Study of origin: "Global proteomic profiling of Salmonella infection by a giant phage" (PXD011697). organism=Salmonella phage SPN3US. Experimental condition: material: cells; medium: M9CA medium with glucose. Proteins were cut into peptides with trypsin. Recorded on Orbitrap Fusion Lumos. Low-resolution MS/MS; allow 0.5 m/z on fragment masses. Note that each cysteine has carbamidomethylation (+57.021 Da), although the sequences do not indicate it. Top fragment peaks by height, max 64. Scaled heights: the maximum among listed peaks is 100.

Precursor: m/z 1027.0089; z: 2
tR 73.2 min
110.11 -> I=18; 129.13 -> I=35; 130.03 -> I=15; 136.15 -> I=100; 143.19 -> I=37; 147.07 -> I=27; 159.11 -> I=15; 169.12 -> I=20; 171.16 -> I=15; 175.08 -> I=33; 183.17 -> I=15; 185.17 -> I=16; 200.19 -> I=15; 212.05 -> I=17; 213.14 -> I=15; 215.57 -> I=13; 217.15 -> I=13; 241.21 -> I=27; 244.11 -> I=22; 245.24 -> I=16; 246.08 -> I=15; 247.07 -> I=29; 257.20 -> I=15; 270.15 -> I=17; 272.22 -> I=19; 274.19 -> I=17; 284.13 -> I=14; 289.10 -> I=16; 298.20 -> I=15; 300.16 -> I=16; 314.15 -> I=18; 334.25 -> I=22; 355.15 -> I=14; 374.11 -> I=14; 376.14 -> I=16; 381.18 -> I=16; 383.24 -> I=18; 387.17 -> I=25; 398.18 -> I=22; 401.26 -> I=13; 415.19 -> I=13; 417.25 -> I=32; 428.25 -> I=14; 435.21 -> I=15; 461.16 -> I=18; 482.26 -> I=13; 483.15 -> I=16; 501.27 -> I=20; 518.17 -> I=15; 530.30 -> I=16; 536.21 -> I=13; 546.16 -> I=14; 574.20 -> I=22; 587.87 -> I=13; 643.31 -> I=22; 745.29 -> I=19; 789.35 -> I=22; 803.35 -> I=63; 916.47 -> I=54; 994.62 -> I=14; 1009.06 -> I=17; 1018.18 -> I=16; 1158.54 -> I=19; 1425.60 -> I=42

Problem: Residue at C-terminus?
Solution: Arginine, R.

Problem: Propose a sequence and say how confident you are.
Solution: GLYTEPSM[+15.9949]ELLCQQIVR
Assignment confidence: almost certain
Competing matches: none

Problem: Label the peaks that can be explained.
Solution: 136.15 [Imm-Y] | 143.19 [a2] | 171.16 [b2] | 175.08 [y1] | 257.20 [y2-NH3] | 274.19 [y2] | 334.25 [b3] | 387.17 [y3] | 417.25 [b4-H2O] | 435.21 [b4] | 536.21 [a5] | 546.16 [b5-H2O] | 643.31 [y5] | 745.29 [y12++] | 803.35 [y6] | 916.47 [y7] | 1018.18 [p-H2O++] | 1158.54 [y9]

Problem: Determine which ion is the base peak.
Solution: Assignment for m/z 136.15: Imm-Y, i.e. the immonium ion of tyrosine.

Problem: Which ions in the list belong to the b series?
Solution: b2, b3 and b4.

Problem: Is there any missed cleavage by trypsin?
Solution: None present.